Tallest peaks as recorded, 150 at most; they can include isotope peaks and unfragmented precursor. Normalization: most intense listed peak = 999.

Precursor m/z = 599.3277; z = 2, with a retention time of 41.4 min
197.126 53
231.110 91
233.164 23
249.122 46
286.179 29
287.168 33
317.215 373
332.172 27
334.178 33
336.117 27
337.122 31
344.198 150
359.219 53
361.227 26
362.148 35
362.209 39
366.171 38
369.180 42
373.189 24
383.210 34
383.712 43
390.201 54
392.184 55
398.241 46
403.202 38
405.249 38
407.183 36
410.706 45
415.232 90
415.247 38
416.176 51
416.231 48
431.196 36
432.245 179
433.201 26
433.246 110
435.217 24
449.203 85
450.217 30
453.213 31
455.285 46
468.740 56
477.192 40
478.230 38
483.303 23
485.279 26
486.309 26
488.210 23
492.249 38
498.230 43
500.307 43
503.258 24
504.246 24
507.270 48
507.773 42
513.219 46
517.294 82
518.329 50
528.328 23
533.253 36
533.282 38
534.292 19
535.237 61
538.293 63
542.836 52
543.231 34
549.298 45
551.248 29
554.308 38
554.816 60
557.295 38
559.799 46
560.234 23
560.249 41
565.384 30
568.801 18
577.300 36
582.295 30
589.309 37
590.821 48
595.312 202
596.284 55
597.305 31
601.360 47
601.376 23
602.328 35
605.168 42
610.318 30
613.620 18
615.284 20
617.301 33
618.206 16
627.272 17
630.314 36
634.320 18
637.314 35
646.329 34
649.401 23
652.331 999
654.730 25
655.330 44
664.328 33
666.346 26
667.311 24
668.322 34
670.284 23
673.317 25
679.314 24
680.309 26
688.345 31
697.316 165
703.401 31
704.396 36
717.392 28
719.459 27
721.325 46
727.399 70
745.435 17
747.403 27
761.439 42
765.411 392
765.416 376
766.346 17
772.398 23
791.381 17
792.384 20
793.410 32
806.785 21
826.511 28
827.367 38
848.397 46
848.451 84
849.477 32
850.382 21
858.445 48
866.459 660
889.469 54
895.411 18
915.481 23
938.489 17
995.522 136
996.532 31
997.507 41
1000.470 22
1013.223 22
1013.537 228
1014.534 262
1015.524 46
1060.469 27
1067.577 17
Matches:
  ALFTLGYDLGK: secure
Theoretical neutral mass: 1196.6441 Da
Error: -2.7 ppm
Explained intensity: 49%
Backbone bonds with an ion: 7 of 10
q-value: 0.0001
From protein: Patatin family phospholipase domain protein (CCNA_02996, A0A0H3CAH3)
Peak assignments: 317.215 is y3; 432.245 is y4; 595.312 is y5; 652.331 is y6; 765.416 is y7; 383.210 is y7^2; 866.459 is y8; 1013.537 is y9; 507.270 is y9^2; 577.300 is y5-18; 634.320 is y6-18; 747.403 is y7-18; 848.451 is y8-18; 995.522 is y9-18; 554.816 is y10-18^2; 415.232 is b4-18; 528.328 is b5-18; 590.821 is precursor-17^2; 249.122 is int. FT; 334.178 is int. LGY; 336.117 is int. GYD; 344.198 is int. LFT-18; 362.209 is int. LFT; 392.184 is int. YDL; 449.203 is int. LGYD; 416.231 is b4-18 M+1; 433.246 is y4 M+1; 507.773 is y9^2 M+1; 996.532 is y9-18 M+1; 1014.534 is y9 M+1

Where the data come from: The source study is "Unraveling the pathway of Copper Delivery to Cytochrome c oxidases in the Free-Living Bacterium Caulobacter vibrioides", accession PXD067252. The sample under study is from Caulobacter vibrioides NA1000. Recorded for this sample: strain: NA1000; material: whole cells. Protein cleavage by trypsin. MS instrument: timsTOF Pro.